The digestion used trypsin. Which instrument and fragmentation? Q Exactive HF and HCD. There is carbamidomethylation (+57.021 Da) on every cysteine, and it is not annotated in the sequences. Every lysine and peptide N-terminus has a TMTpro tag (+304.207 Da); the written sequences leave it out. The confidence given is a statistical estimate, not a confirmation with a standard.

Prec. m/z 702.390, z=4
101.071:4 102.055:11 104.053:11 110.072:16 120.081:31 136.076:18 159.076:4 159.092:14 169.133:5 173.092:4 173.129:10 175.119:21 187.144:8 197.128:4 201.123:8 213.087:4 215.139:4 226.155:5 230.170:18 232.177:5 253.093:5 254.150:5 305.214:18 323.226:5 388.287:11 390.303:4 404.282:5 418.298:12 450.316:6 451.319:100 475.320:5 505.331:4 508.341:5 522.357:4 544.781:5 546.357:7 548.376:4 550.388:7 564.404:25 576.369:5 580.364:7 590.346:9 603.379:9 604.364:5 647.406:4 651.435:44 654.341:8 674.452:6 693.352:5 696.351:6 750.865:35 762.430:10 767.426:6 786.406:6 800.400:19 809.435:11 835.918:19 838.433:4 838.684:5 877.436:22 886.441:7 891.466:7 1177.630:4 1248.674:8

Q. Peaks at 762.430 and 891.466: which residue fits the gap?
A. A difference of 129.036 is observed; it matches glutamate (E), residue mass 129.043.

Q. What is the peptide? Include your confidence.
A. GLTADENTAAHDVATLGTISLK
Certainty: near certain
Other candidates: -

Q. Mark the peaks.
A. y1 = 451.32, y3 = 651.44, b12++ = 750.87, y2 = 564.40, b15-H2O++ = 877.44, b14++ = 835.92, b13++ = 800.40, intact tag = 305.21, immonium H = 110.07, immonium E = 102.06, b5 = 762.43, internal IS-CO = 173.13, internal LT-CO = 187.14, internal IS = 201.12, b15++ = 886.44, b6 = 891.47, b2 = 475.32, b11++ = 693.35, b3 = 576.37, internal HD = 253.09, a3 = 548.38, internal LT = 215.14, b4 = 647.41, internal GT = 159.08, internal TA = 173.09, internal LT-H2O = 197.13

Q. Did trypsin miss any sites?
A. Zero missed sites.

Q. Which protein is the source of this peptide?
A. Protein REDUCED CHLOROPLAST COVERAGE 1 (REC1, F4HS99), residues 435 to 456; it is shared, with other genes numbering 4.

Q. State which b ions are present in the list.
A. b2, b3, b4, b5, b6, b11, b12, b13, b14 and b15.

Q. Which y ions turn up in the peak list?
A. y1, y2 and y3.